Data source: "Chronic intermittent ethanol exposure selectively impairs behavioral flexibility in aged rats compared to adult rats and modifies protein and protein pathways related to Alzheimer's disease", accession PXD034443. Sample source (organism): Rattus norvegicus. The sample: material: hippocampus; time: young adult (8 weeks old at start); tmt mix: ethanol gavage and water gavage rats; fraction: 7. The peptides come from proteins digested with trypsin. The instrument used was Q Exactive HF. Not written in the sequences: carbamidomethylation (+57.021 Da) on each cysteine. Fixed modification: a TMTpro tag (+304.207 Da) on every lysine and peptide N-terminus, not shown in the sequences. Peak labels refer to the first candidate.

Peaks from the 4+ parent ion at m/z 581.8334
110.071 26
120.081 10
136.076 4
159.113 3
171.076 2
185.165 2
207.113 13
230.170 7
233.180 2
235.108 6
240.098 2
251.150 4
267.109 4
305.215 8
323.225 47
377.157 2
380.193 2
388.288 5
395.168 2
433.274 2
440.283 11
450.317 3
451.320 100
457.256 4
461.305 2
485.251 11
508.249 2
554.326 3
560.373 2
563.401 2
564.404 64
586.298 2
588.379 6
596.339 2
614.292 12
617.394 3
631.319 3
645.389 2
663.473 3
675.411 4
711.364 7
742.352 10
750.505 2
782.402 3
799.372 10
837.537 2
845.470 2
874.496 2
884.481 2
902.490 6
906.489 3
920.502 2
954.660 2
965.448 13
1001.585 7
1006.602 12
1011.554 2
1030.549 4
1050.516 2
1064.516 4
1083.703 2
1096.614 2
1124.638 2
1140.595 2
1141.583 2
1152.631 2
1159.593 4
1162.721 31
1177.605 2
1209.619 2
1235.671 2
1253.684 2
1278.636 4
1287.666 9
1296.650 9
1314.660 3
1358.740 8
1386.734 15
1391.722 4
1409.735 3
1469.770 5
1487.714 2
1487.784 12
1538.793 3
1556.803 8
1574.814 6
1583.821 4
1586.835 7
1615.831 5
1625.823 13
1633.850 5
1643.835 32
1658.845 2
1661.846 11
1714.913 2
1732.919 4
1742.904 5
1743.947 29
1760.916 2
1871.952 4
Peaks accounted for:
  110.07 H immonium
  120.08 F immonium
  251.15 int. IH
  267.11 int. HE
  305.22 intact tag
  377.16 int. HEQ-H2O
  380.19 int. IHE
  395.17 int. HEQ
  451.32 y1
  508.25 int. IHEQ
  564.40 y2
  663.47 y3
  750.51 y4
  837.54 y5
  1287.67 b9
  1358.74 a10
  1386.73 b10
  1469.77 b11-H2O
  1487.78 b11
  1556.80 b12-H2O
  1574.81 b12
  1633.85 a13
  1643.84 b13-H2O
  1661.85 b13
  1732.92 a14
  1742.90 b14-H2O
  1760.92 b14
Peptide call: SFIHEQGPSVTSSVIK
Reliability: 0.90
Modified residues: only the fixed ones | Theoretical neutral mass: 2323.3033 Da | Precursor error: +0.5 ppm | Explained intensity: 46% | Bond coverage: 7 of 15 | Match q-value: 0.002 | Protein match: BTB/POZ domain-containing protein 8 (Btbd8, D4A0X3) | Protein positions: 786-801 | Observed mass: 2323.304 Da